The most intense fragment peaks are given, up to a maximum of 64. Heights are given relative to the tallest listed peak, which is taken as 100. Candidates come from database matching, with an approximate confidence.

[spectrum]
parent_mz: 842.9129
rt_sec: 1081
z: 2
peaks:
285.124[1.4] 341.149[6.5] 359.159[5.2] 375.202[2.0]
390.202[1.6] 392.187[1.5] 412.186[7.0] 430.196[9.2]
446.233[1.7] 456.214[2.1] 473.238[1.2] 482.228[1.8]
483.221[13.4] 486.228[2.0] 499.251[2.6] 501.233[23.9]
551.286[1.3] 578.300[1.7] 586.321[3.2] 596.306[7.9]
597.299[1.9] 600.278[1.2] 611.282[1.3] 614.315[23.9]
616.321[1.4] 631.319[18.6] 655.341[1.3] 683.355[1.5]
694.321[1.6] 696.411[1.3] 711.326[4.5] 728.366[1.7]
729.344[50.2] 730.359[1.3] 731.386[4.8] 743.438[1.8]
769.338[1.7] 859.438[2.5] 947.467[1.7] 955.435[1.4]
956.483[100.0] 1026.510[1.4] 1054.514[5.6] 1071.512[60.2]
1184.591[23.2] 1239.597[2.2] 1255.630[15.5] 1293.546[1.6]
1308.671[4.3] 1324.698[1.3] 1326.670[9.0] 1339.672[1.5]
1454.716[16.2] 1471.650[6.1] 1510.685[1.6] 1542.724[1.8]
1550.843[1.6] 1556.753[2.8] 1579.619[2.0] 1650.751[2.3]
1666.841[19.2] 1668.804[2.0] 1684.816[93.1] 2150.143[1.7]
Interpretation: ETQAALDPEVGQAEAR [99%]
Chemical formula: C69H113N21O28 | Monoisotopic mass: 1683.8064 Da | Precursor mass error: +2.9 ppm | Share of listed intensity explained: 86% | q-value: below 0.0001 | Order not shown by the fragments: E1-T2, G11-Q12, E14-A15
Ion assignments:
* 375.202 = y3+
* 446.233 = y4+
* 631.319 = y6+
* 859.438 = y8+
* 956.483 = y9+
* 1071.512 = y10+
* 1184.591 = y11+
* 1255.630 = y12+
* 1326.670 = y13+
* 1454.716 = y14+
* 359.159 = b3+
* 430.196 = b4+
* 501.233 = b5+
* 614.315 = b6+
* 729.344 = b7+
* 955.435 = b9+
* 1054.514 = b10+
* 1239.597 = b12+
* 1510.685 = b15+
* 1308.671 = y13-H2O+
* 341.149 = b3-H2O+
* 412.186 = b4-H2O+
* 483.221 = b5-H2O+
* 596.306 = b6-H2O+
* 597.299 = b6-NH3+
* 711.326 = b7-H2O+
* 473.238 = a5+
* 586.321 = a6+
* 1026.510 = a10+
* 1684.816 = precursor+

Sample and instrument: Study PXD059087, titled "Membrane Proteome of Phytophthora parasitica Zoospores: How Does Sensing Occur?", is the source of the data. Species of origin: Phytophthora nicotianae. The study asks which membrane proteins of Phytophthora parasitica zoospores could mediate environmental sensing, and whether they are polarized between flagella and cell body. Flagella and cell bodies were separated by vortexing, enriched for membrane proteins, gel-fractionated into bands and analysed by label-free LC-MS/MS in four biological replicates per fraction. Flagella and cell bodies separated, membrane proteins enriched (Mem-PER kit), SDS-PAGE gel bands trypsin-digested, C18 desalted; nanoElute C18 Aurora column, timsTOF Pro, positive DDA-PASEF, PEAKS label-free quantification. Digest: trypsin. Data acquired on timsTOF Pro.